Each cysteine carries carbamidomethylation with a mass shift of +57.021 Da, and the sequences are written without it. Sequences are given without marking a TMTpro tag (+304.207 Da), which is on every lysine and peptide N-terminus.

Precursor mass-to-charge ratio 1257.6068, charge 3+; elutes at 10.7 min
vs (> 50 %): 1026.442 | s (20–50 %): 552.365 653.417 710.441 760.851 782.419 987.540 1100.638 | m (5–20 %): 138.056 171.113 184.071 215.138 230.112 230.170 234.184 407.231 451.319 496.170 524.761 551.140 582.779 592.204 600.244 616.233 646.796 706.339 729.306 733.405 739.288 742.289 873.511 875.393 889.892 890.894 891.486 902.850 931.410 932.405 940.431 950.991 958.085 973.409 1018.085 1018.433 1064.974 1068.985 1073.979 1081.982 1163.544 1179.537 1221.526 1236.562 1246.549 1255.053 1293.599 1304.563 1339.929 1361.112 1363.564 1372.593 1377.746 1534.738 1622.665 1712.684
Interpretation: CGFIHEDELDEETGDITQNYINYGTTK
P(correct): 0.99
Alternatives: none in contention
Elemental formula: C151[13C]14H250N36[15N]4O58S
Calculated monoisotopic mass: 3769.7914 Da
Mass error: +1.9 ppm
Matched intensity: 51%
Bond coverage: 16 of 26
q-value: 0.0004
Protein: Vesicular glutamate transporter 2 (SLC17A6, Q9P2U8)
Position in protein: 516-542
Observed mass: 3769.799 Da
Annotation: internal IT = 215.138 | internal TQ = 230.112 | y1 = 451.319 | b6++ = 524.761 | y2 = 552.365 | b8++ = 646.796 | y3 = 653.417 | y4 = 710.441 | b10++ = 760.851 | b4 = 782.419 | y5 = 873.511 | b12++ = 889.892 | b13-H2O++ = 931.410 | b13++ = 940.431 | y6 = 987.540 | b15++ = 1026.442 | b16-H2O++ = 1073.979 | y7 = 1100.638 | b7 = 1163.544 | y9 = 1377.746

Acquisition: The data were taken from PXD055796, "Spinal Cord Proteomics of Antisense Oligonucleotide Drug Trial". The sample was taken from Homo sapiens. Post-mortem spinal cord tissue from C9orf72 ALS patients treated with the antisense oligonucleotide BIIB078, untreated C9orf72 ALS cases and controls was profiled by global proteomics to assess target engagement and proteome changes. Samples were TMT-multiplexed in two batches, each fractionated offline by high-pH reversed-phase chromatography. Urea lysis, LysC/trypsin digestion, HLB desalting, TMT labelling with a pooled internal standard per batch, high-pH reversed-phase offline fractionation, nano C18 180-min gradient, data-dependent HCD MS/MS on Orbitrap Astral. Conditions of this sample: run type: fraction series; material: spinal cord tissue; extract: high-pH reversed-phase peptide fraction; fraction: 58. Enzyme: trypsin. The measurements used Orbitrap Astral as the mass spectrometer and HCD for fragmentation.